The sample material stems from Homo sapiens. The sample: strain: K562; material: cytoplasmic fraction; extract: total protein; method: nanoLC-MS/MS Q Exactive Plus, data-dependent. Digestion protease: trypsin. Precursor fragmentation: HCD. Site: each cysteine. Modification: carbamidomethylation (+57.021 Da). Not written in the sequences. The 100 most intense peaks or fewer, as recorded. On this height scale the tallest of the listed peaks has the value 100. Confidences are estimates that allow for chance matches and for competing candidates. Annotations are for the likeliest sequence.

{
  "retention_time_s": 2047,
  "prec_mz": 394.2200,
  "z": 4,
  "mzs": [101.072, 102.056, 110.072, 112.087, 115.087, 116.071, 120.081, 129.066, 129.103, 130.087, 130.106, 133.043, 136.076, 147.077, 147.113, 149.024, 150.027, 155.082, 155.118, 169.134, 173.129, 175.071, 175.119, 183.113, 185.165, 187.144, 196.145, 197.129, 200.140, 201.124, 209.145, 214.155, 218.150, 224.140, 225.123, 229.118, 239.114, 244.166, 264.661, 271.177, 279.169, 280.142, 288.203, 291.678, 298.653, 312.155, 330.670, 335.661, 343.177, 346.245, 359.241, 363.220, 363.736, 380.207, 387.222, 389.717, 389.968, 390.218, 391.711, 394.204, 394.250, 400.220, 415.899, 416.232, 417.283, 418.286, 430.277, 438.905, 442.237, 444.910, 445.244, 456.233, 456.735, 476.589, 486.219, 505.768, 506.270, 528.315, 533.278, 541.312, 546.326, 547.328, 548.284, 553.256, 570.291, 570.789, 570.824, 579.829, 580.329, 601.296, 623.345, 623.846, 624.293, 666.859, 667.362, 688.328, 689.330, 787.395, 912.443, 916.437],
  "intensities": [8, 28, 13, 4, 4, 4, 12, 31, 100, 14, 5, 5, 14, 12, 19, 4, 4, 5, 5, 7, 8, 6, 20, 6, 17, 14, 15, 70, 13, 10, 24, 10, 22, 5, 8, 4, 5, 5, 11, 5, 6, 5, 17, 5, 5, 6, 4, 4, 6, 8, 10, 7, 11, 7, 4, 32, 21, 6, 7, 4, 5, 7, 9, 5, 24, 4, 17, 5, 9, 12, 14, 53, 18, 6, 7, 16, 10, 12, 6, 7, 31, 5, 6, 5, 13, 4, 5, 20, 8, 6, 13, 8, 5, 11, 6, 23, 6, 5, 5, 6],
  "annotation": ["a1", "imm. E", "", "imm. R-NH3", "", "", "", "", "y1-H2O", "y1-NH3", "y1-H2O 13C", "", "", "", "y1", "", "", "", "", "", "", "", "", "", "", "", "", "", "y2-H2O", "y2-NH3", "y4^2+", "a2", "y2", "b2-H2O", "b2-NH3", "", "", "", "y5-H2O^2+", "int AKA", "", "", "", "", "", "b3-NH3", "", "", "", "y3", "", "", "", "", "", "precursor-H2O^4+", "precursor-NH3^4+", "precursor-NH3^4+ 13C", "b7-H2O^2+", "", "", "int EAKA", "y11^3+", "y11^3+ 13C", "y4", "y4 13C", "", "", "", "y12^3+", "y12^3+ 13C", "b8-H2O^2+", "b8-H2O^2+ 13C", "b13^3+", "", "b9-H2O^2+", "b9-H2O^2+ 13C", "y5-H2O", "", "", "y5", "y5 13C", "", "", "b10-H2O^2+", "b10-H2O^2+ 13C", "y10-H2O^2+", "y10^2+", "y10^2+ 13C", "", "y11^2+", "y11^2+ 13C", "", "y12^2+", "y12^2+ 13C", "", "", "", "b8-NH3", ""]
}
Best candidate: QISSLRDEVEAKAK
Reliability: 99%
Mods: none
Matched intensity: 58%
Backbone bonds with an ion: 8 of 13
From protein: Kinesin-1 heavy chain (KIF5B, P33176)
Protein positions: 715-728
Order not shown by the fragments: Q1-I2, L5-V9